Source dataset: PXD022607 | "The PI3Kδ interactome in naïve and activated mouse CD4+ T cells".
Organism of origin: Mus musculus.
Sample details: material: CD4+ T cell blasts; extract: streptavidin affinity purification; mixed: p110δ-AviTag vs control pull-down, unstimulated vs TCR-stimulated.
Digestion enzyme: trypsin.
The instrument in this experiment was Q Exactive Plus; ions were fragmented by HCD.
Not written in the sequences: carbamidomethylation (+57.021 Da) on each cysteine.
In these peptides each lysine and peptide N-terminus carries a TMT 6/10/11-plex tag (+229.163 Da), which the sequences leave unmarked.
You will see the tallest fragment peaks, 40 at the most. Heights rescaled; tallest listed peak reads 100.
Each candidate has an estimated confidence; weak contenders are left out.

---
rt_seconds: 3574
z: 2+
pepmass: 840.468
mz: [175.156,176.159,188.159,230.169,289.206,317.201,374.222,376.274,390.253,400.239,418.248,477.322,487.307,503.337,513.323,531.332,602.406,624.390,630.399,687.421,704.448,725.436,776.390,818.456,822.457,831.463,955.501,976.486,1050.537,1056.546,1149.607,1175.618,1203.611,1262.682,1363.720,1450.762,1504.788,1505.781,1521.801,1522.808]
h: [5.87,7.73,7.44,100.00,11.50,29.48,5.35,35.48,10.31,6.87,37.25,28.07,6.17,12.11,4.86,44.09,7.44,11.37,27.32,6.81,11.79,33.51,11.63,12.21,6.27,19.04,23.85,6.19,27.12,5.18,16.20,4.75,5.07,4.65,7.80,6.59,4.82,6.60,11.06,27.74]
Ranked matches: {"STLVGH[Oxidation]DTFTK": "75%", "anything else": "25%"}
Fragment assignments: 230.169 [cleaved tag], 289.206 [a1], 317.201 [b1], 376.274 [y1], 390.253 [a2], 400.239 [b2-18], 418.248 [b2], 477.322 [y2], 503.337 [a3], 513.323 [b3-18], 531.332 [b3], 602.406 [a4], 624.390 [y3], 630.399 [b4], 687.421 [b5], 725.436 [y4], 822.457 [b6-18], 831.463 [prec-18^2], 955.501 [b7], 976.486 [y6-17], 1050.537 [y7], 1056.546 [b8], 1149.607 [y8], 1175.618 [a9], 1203.611 [b9], 1262.682 [y9]